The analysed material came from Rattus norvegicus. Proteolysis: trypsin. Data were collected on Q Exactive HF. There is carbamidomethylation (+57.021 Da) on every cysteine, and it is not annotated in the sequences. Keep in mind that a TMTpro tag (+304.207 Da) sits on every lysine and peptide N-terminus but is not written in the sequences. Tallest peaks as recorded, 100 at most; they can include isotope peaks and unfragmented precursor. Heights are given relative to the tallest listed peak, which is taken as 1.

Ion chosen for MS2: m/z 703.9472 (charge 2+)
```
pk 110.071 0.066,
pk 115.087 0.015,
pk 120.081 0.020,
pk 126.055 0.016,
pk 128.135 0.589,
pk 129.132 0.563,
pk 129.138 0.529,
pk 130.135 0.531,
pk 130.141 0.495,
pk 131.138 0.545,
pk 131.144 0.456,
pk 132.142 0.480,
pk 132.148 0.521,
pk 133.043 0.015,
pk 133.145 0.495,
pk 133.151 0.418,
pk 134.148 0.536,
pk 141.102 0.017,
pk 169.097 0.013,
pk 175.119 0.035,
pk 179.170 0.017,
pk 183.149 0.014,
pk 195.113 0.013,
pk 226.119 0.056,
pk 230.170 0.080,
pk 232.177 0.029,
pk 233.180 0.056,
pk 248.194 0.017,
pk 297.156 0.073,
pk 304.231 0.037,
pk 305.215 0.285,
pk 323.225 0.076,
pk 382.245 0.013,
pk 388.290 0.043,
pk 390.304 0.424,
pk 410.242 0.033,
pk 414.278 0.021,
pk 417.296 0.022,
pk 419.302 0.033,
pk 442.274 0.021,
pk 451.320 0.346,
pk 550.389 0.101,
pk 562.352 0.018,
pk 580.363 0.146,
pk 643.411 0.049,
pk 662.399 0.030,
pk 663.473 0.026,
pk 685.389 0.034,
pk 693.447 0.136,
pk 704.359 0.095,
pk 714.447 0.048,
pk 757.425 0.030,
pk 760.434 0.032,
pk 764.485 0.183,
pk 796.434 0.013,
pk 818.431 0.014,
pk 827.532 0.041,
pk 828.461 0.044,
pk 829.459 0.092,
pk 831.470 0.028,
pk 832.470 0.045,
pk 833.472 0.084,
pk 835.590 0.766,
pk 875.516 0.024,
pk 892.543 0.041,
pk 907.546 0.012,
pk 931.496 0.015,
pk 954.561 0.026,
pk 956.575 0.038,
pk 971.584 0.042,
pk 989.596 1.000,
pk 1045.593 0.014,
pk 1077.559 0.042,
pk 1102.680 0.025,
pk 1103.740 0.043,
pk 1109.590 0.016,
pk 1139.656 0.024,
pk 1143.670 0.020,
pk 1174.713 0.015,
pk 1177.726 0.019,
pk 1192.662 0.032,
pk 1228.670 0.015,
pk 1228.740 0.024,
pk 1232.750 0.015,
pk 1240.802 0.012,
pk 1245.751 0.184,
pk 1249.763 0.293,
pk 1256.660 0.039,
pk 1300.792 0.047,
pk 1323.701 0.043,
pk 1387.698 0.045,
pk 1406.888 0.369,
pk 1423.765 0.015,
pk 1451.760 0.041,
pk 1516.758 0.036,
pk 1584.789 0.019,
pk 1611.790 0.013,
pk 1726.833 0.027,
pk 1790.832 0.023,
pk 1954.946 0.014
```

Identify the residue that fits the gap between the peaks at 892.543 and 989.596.
Delta = 97.053; match: proline (P) (residue mass 97.053).

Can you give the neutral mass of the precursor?
Take the m/z, subtract 1.00728, multiply what remains by 2, and you get 1405.880 Da.

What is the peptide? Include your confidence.
1. IPQALEK (99%)

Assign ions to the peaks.
128.14 reporter ion | 129.13 reporter ion | 129.14 reporter ion | 130.14 reporter ion | 130.14 reporter ion | 131.14 reporter ion | 131.14 reporter ion | 132.14 reporter ion | 132.15 reporter ion | 133.15 reporter ion | 133.15 reporter ion | 134.15 reporter ion | 297.16 internal PQA | 305.22 whole tag | 390.30 a1 | 410.24 internal PQAL | 451.32 y1 | 562.35 y2-H2O | 580.36 y2 | 643.41 b3 | 693.45 y3 | 714.45 b4 | 764.49 y4 | 827.53 b5 | 875.52 y5-NH3 | 892.54 y5 | 956.58 b6 | 971.58 y6-H2O | 989.60 y6 | 1406.89 parent

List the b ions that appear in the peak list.
b3, b4, b5 and b6.

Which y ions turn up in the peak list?
y1, y2, y3, y4, y5 and y6.

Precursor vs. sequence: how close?
Theoretical m/z = 703.9468, thus error = +0.6 ppm.